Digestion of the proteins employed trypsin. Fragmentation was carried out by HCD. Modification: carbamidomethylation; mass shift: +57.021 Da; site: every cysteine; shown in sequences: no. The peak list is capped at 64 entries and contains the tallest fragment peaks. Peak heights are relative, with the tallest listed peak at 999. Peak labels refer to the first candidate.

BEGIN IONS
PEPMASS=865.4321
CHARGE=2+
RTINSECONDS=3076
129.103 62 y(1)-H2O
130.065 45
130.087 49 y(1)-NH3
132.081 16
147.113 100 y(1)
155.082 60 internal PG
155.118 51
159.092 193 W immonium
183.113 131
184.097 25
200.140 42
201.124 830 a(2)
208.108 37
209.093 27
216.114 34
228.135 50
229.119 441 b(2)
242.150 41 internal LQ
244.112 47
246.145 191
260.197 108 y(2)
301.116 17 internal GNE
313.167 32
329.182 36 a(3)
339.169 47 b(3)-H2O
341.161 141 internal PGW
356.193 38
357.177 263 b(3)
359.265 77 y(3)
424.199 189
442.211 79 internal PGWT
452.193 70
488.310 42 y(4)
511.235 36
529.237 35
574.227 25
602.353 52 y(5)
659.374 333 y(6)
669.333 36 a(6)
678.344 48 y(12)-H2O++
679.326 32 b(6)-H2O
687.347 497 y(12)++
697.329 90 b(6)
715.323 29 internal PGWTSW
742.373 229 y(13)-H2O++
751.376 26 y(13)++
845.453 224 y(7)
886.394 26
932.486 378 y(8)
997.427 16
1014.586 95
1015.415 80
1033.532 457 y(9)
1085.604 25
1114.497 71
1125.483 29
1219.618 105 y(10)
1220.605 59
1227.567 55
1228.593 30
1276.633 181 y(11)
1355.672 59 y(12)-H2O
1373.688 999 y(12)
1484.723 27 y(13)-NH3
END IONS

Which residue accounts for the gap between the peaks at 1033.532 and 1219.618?
The observed gap, 186.086, agrees with the residue mass of tryptophan (W), 186.079.

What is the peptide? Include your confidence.
N[+0.9840]LQPGWTSWGNEVLK - 98%